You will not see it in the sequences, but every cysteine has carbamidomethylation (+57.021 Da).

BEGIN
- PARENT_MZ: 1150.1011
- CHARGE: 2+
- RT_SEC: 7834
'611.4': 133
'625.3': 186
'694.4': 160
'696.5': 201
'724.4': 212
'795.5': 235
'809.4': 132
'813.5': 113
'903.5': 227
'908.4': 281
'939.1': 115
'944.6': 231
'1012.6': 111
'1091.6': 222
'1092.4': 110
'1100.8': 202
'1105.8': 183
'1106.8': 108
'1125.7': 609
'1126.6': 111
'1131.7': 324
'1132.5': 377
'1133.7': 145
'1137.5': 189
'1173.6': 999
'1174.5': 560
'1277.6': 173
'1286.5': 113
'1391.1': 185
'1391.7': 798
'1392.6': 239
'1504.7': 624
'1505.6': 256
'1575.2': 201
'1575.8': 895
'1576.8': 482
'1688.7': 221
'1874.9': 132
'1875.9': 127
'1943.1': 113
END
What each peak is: 813.5 (y7), 944.6 (y8), 1091.6 (y9), 1277.6 (y11), 1391.7 (y12), 696.5 (y12 2+), 1504.7 (y13), 1575.8 (y14), 1874.9 (y17), 1100.8 (y20 2+), 611.4 (b6), 724.4 (b7), 795.5 (b8), 908.4 (b9), 1137.5 (b11), 1092.4 (y9 isotope), 1392.6 (y12 isotope), 1505.6 (y13 isotope), 1576.8 (y14 isotope), 1875.9 (y17 isotope)
Proposed peptide: VPEVGEIAINDAFMLEAAIYK(+6.02) [confident]
Elemental formula: C99[13C]6H165N23O32S | Calculated monoisotopic mass: 2298.1913 Da | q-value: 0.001 | Taxon: Saccharomyces cerevisiae

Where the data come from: Taxon: Saccharomyces cerevisiae. Virgin G1 cells cell-surface biotinylated, one synchronized cycle with stable-isotope amino acid labelling of new proteins; mothers and daughters separated; proteins fractionated (24 fractions) and analysed by LC-MS/MS on LTQ Orbitrap. Peptides were produced with trypsin as the protease. Which instrument? LTQ Orbitrap. Fragment m/z values are accurate only to about 0.5.